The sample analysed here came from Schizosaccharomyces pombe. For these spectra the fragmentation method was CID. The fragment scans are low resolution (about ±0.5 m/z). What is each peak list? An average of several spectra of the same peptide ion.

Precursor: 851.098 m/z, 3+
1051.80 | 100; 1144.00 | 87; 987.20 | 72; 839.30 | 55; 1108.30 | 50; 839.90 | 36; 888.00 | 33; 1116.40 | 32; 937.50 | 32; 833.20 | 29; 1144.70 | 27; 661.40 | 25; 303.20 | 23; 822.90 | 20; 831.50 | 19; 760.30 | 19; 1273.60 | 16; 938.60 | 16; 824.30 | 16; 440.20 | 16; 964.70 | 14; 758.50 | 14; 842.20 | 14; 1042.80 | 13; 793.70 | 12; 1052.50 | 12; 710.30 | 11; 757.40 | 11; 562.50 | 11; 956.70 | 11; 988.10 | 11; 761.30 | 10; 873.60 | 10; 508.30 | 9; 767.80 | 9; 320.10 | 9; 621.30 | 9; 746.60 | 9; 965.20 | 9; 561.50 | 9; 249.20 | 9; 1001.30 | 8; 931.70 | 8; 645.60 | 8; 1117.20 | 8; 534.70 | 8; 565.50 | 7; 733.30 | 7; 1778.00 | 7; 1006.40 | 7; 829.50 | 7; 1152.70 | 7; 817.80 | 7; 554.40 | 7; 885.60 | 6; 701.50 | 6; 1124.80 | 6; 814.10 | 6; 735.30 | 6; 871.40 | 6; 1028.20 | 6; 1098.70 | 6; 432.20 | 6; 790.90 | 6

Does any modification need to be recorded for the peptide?
The answer is no.

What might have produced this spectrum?
QHAIEVVLQDFQEEQPLEDKR
Conf.: firm

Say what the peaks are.
y2+ 303.20
y6+ 757.40
y7+ 885.60
y11++ 710.30
y12++ 767.80
y13++ 831.50
y14++ 888.00
y15++ 937.50
y16++ 987.20
y17++ 1051.80
y18++ 1108.30
y19++ 1144.00
y12-H2O++ 758.50
y17-H2O++ 1042.80
b2-NH3+ 249.20
b3-NH3+ 320.10
b4-H2O+ 432.20
b6-NH3+ 661.40
b8-NH3+ 873.60
b7-NH3+ or b13-H2O++ 760.30
b19-H2O++ or b19-NH3++ 1116.40

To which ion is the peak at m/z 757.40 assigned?
The annotation at m/z 757.40 is y6+, which stands for the last 6 residues (PLEDKR), charge 1+.